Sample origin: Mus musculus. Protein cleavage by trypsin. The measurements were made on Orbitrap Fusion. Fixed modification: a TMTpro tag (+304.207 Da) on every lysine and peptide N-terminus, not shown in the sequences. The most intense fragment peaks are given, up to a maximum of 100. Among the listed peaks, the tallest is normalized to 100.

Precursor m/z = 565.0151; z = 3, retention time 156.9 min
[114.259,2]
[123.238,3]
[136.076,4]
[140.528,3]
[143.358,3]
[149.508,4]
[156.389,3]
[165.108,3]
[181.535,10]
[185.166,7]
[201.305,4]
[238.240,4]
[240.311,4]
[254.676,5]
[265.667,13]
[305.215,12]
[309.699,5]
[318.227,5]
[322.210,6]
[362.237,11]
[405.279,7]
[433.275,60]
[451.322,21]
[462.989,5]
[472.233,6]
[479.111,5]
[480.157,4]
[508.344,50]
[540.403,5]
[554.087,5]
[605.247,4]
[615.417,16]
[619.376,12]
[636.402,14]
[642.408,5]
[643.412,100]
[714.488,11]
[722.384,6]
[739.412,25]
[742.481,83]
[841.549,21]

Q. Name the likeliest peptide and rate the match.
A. GAPLVVICQGK, probability 99%

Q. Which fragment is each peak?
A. 451.322 y1; 508.344 y2; 254.676 y2^2; 636.402 y3; 739.412 y4; 362.237 b1; 433.275 b2; 643.412 b4; 742.481 b5; 841.549 b6; 619.376 y3-17; 722.384 y4-17; 405.279 a2; 615.417 a4; 714.488 a5; 305.215 intact tag

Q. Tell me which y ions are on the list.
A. y1, y2, y3 and y4.

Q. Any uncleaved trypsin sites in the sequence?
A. No, none.